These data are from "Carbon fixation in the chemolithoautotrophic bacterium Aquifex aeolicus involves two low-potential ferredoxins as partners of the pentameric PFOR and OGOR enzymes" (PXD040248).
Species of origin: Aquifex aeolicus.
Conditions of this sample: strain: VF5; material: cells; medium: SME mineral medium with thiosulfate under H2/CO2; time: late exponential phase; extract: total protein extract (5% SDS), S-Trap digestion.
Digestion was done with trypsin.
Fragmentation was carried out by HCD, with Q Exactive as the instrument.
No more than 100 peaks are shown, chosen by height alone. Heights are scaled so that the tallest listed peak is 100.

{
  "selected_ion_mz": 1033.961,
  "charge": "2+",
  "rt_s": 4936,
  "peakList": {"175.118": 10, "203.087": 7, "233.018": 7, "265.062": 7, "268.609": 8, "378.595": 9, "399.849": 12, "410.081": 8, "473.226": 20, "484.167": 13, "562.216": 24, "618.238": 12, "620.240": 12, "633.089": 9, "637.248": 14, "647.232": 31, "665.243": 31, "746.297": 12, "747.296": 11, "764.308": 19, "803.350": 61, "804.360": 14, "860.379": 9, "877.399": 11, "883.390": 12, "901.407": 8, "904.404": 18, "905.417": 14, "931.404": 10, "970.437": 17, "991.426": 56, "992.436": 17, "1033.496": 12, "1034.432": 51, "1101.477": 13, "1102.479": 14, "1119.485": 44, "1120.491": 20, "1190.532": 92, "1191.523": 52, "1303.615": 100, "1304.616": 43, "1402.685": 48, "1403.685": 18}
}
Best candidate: EEENYVIAQSTPTDEEGR
Estimated confidence: good
Other possibilities: -
Chemical formula: C85H131N23O37 | Monoisotopic mass: 2065.9076 Da | Intensity explained: 71% | Backbone bonds with an ion: 8 of 17 | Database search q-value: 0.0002 | Source protein: DNA-directed RNA polymerase subunit beta (rpoB, O67762) | Residues: 692-709 | Peptide ends: one end was not made by the enzyme | Residues the ladder does not order: E1-Y5, P12-G17
Assignments: 175.118: y1, 484.167: b4-H2O, 637.248: a5, 647.232: b5-H2O, 665.243: b5, 746.297: b6-H2O, 747.296: b6-H2O+i, 764.308: b6, 803.350: y7, 804.360: y7+i, 860.379: b7-NH3, 877.399: b7, 904.404: y8, 931.404: b8-NH3, 991.426: y9, 992.436: y9+i, 1101.477: y10-H2O, 1102.479: y10-NH3, 1119.485: y10, 1120.491: y10+i, 1190.532: y11, 1303.615: y12, 1304.616: y12+i, 1402.685: y13, 1403.685: y13+i